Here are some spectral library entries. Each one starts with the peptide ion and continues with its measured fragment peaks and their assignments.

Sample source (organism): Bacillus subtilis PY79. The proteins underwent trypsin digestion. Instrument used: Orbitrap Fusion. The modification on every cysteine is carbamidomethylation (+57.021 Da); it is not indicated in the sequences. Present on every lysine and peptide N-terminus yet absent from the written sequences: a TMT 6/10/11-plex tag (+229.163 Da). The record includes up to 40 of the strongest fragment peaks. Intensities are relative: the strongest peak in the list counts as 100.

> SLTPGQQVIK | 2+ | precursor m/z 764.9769
[
176.160; 6
188.160; 5
230.171; 34 [tag ion]
259.267; 100
283.141; 6 [PGQ internal]
289.208; 4 [a1]
317.203; 18 [b1]
376.277; 19 [y1]
378.282; 8
402.293; 8 [a2]
411.200; 6 [PGQQ internal]
429.303; 6
430.289; 19 [b2]
487.309; 7
489.361; 14 [y2]
503.340; 8 [a3]
510.269; 7 [PGQQV internal]
531.335; 26 [b3]
559.435; 9
575.352; 13
587.427; 13
656.371; 5
690.380; 8
716.488; 5 [y4]
813.469; 7 [b6]
840.491; 5
883.615; 6
911.607; 10
918.490; 7
941.527; 11 [b7]
970.647; 5
998.621; 36 [y7]
1033.517; 9
1040.594; 8 [b8]
1099.667; 5 [y8]
1148.544; 4
1196.707; 5
1370.816; 15
1528.949; 28 [prec]
1654.871; 4
]
Estimated confidence: 99%

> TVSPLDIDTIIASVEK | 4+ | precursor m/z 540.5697
[
159.113; 8
201.124; 14 [LD-CO internal]
217.083; 7 [DT internal]
229.119; 12 [LD internal]
230.171; 16 [tag ion]
259.268; 35
312.156; 16 [IDT-H2O internal]
326.172; 18 [PLD internal]
330.167; 8 [IDT internal]
331.219; 10 [b1]
344.146; 5 [DID internal]
376.277; 43 [y1]
402.293; 4 [a2]
427.184; 10
430.288; 25 [b2]
445.194; 8 [DIDT internal]
487.309; 17 [y2-H2O]
489.324; 6 [a3]
499.309; 52 [b3-H2O]
505.320; 93 [y2]
517.320; 100 [b3]
554.284; 4 [PLDID internal]
596.362; 6 [b4-H2O]
604.389; 20 [y3]
614.373; 8 [b4]
673.411; 4 [y4-H2O]
691.421; 37 [y4]
699.462; 4 [a5]
727.457; 18 [b5]
744.447; 7 [y5-H2O]
762.458; 35 [y5]
842.484; 83 [b6]
875.542; 17 [y6]
955.569; 12 [b7]
1070.595; 7 [b8]
1153.631; 20 [b9-H2O]
1171.643; 7 [b9]
1172.646; 12
1238.722; 4
1239.725; 4
]
Estimated confidence: 99%

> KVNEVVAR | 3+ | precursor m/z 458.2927
[
110.071; 8
158.093; 3 [y1-NH3]
175.119; 12 [y1]
176.160; 3
188.160; 3
230.170; 20 [tag ion]
248.181; 18
259.273; 100
376.277; 6
444.294; 3 [y4]
465.797; 3
483.289; 2
559.434; 4 [a1]
587.429; 3 [b1]
607.876; 6
685.502; 2
687.384; 2 [y6]
758.448; 6
786.450; 3 [y7]
800.541; 4 [b3]
812.460; 3
859.596; 2
885.557; 4
901.589; 10 [a4]
913.553; 5
929.583; 18 [b4]
932.631; 3
1000.658; 4 [a5]
1019.671; 3
1022.617; 9
1028.650; 8 [b5]
1040.594; 3
1050.613; 2
1056.619; 4
1058.614; 9
1061.675; 4
1143.713; 2
1197.717; 2
1215.745; 26
1372.870; 15 [prec]
]
Estimated confidence: 99%

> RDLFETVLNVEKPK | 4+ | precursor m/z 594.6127
[
110.072; 8
120.081; 17 [F immonium]
193.640; 7 [b1++]
230.171; 35 [tag ion]
248.182; 17
259.267; 100
376.277; 26 [y1]
404.283; 26
429.314; 40
473.330; 40 [y2]
501.296; 69 [b2]
501.326; 8
566.323; 8
600.394; 14
683.467; 6
728.453; 30
803.464; 11
827.521; 14
830.589; 15 [y3]
862.495; 9 [a5]
890.495; 18 [b5]
959.632; 26 [y4]
963.548; 12 [a6]
973.532; 15 [b6-H2O]
991.544; 23 [b6]
1058.702; 20 [y5]
1062.618; 19 [a7]
1090.611; 20 [b7]
1172.741; 43 [y6]
1183.723; 8
1203.694; 9 [b8]
1285.826; 39 [y7]
1317.743; 15 [b9]
1384.897; 10 [y8]
1485.943; 9 [y9]
1875.140; 19 [y12]
2200.288; 7
2217.302; 17
2357.422; 10
2375.436; 58 [prec]
]
Estimated confidence: 99%